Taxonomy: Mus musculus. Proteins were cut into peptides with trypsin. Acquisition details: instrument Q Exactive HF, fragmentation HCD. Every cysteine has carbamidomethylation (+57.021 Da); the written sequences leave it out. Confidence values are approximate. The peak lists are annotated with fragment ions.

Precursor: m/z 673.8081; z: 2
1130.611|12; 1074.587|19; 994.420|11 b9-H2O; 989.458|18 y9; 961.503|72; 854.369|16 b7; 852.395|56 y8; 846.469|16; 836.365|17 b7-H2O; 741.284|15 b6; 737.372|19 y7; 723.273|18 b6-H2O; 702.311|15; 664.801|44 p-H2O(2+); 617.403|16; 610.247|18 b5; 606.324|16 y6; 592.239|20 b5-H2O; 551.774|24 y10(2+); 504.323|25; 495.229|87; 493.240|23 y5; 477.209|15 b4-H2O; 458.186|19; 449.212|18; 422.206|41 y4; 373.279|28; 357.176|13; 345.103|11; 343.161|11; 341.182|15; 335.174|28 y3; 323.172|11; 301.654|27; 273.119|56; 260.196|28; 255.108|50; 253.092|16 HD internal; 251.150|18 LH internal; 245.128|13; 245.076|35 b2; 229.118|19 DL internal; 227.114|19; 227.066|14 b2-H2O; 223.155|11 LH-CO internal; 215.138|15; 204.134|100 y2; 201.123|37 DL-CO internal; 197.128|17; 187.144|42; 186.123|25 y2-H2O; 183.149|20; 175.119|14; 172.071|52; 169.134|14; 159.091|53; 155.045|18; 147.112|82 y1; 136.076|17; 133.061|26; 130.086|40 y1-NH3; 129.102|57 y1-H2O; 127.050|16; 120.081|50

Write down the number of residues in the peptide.
Its length is 12 residues.

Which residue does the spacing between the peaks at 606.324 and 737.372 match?
The gap comes to 131.048. The residue that fits is methionine (M), residue mass 131.040.

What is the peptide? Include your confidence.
{"EDLHDMLASMGK": "high"}

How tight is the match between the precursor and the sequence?
The mass error is +0.8 ppm, as the calculated m/z is 673.8076.

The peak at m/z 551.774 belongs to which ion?
The peak at m/z 551.774 is y10(2+): the last 10 residues (LHDMLASMGK), charge 2+.